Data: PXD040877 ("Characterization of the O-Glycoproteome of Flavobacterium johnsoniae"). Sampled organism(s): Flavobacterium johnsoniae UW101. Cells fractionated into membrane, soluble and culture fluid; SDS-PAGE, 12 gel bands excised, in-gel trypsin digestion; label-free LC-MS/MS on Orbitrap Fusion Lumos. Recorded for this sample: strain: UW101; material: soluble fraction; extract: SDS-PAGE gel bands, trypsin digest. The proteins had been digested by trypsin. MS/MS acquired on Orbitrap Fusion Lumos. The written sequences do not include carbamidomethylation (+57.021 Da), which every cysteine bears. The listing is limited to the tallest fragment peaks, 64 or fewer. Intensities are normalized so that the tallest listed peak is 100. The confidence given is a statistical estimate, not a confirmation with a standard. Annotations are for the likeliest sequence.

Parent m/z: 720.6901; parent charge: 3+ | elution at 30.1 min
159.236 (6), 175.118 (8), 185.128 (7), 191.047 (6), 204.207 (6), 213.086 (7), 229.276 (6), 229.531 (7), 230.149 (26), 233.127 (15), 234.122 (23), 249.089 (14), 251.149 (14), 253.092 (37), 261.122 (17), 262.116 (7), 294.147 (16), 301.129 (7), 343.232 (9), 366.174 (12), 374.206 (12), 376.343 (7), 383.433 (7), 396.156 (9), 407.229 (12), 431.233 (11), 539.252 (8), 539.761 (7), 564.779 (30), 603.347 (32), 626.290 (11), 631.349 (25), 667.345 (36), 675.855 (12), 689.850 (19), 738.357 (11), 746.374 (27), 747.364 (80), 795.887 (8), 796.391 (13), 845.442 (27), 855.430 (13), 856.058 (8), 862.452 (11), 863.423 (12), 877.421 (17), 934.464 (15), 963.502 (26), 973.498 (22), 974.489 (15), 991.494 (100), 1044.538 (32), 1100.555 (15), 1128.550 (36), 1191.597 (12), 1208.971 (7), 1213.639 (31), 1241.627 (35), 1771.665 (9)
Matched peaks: 294.147 y2+ +M[+15.9949]K | 407.229 y3+ +L | 667.345 y5+ +PY | 262.116 b2+ +NF | 862.452 b7+ | 991.494 b8+ +E | 1128.550 b9+ +H | 564.779 b9++ | 1241.627 b10+ +L | 689.850 b11++ +H | 747.364 b12++ +D | 795.887 b13++ +P | 877.421 b14++ +Y | 230.149 y2-CH4SO+ | 343.232 y3-CH4SO+ | 603.347 y5-CH4SO+ | 855.430 y7-CH4SO+ | 738.357 b12-H2O++ | 234.122 a2+ | 963.502 a8+ | 1100.555 a9+ | 1213.639 a10+ | 213.086 DP internal | 233.127 PY-CO internal | 251.149 HL internal | 253.092 HD internal | 261.122 PY internal | 366.174 LHD internal | 374.206 PYL internal | 796.391 b13++ isotope
Best candidate: NFFRPSLEHLHDPYLM[+15.9949]K (prob. 0.99)
Elemental formula: C100H146N26O26S
Calculated mass: 2159.0622 Da
Precursor error: -6.4 ppm
Explained intensity: 67%
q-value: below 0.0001
Precursor neutral mass: 2159.048 Da
Order not fixed by the main ion series: N1-F2, F3-L7, M16-K17